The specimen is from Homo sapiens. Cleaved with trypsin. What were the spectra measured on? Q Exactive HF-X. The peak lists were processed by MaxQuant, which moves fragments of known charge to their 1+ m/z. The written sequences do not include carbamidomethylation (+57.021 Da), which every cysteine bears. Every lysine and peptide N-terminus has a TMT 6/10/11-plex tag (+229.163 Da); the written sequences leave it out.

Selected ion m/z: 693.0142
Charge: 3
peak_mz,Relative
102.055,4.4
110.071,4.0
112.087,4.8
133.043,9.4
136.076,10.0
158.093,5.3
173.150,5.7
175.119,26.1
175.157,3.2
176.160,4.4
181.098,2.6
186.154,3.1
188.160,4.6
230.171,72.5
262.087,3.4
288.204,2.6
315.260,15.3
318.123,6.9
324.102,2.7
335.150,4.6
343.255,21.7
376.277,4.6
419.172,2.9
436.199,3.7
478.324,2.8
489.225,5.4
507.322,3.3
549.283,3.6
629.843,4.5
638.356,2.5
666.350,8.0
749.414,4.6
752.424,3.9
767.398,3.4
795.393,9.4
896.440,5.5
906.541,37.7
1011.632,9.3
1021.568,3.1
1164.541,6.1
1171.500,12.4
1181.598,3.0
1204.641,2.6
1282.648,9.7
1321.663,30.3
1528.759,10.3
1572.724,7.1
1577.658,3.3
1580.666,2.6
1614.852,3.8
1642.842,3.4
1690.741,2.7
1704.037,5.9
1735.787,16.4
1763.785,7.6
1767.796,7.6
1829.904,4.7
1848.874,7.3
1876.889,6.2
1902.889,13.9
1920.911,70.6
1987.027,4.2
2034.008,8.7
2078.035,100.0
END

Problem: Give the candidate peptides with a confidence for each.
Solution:
* LYCETCDKLTCR (99%)

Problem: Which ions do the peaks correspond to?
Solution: 175.12 = y1 | 335.15 = y2 | 436.20 = y3 | 549.28 = y4 | 906.54 = y5 | 1021.57 = y6 | 1181.60 = y7 | 1282.65 = y8 | 343.26 = b1 | 666.35 = b3 | 795.39 = b4 | 896.44 = b5 | 1171.50 = b7 | 1528.76 = b8 | 158.09 = y1-17 | 318.12 = y2-17 | 419.17 = y3-17 | 315.26 = a1 | 478.32 = a2 | 638.36 = a3 | 767.40 = a4 | 102.06 = E immonium | 112.09 = R-17 immonium | 133.04 = C(cam) immonium | 136.08 = Y immonium | 230.17 = tag ion

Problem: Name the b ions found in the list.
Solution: b1, b3, b4, b5, b7 and b8.

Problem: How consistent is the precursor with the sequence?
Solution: Calculation gives m/z 693.0142, hence an error of 0.0 ppm.

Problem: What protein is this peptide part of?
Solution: Transcription intermediary factor 1-alpha (TRIM24, O15164), residues 233 to 244.